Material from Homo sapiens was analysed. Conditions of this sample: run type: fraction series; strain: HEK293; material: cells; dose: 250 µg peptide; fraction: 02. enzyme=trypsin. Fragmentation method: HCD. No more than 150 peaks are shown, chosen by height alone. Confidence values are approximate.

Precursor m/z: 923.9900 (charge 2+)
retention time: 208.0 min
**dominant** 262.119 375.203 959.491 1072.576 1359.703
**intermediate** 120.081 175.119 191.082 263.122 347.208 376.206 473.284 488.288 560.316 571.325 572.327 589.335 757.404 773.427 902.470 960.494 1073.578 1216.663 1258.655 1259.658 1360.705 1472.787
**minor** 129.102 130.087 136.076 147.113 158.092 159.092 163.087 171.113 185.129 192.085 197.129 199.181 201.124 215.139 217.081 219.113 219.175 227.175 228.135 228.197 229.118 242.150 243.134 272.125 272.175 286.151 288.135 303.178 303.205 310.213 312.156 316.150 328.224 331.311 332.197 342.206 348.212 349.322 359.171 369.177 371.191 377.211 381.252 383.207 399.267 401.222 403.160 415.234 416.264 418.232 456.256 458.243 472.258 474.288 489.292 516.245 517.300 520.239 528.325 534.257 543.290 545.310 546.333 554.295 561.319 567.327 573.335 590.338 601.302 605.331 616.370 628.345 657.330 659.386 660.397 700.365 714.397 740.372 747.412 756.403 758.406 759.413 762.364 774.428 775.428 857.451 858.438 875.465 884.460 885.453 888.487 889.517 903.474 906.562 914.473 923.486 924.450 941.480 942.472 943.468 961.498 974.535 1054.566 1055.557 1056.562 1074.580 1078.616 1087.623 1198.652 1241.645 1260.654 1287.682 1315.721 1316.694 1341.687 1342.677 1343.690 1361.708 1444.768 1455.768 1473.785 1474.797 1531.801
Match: (+43.01)-FALITWIGENVSGLQR
Chance of being right: 0.99
Modifications: carbamylation on the N-terminus | Chemical formula: C84H131N23O24 | Share of listed intensity explained: 85% | Cleavages seen: 15 of 15 | Protein match: Coactosin-like protein (COTL1, Q14019) | Residues whose order the peaks leave open: none
Fragment annotation: 175.119 y1, 303.178 y2, 416.264 y3, 473.284 y4, 560.316 y5, 659.386 y6, 773.427 y7, 902.470 y8, 959.491 y9, 1072.576 y10, 1258.655 y11, 1359.703 y12, 1472.787 y13, 191.082 b1, 262.119 b2, 375.203 b3, 488.288 b4, 589.335 b5, 1287.682 b11, 158.092 y1-NH3, 286.151 y2-NH3, 456.256 y4-NH3, 543.290 y5-NH3, 756.403 y7-NH3, 884.460 y8-H2O, 941.480 y9-H2O, 942.472 y9-NH3, 1054.566 y10-H2O, 1055.557 y10-NH3, 1341.687 y12-H2O, 1342.677 y12-NH3, 1455.768 y13-NH3, 571.325 b5-H2O, 757.404 b6-H2O, 163.087 a1, 347.208 a3, 171.113 int(IG), 185.129 int(AL), 197.129 int(IT-H2O), 199.181 int(LI-CO), 215.139 int(IT), 227.175 int(LI), 242.150 int(LQ), 288.135 int(TW), 310.213 int(LIT-H2O), 328.224 int(LIT), 383.207 int(ITW-H2O), 401.222 int(ITW), 458.243 int(TWIG), 120.081 imm. F, 159.092 imm. W, 192.085 b1 iso1, 263.122 b2 iso1, 348.212 a3 iso1, 376.206 b3 iso1, 377.211 b3 iso2, 474.288 y4 iso1, 489.292 b4 iso1, 561.319 y5 iso1, 572.327 b5-H2O iso1, 573.335 b5-H2O iso2, 590.338 b5 iso1, 758.406 b6-H2O iso1, 759.413 b6-H2O iso2, 774.428 y7 iso1, 775.428 y7 iso2, 903.474 y8 iso1, 943.468 y9-NH3 iso1, 960.494 y9 iso1, 961.498 y9 iso2, 1056.562 y10-NH3 iso1, 1073.578 y10 iso1, 1074.580 y10 iso2, 1259.658 y11 iso1, 1260.654 y11 iso2, 1343.690 y12-NH3 iso1, 1360.705 y12 iso1, 1361.708 y12 iso2, 1473.785 y13 iso1, 1474.797 y13 iso2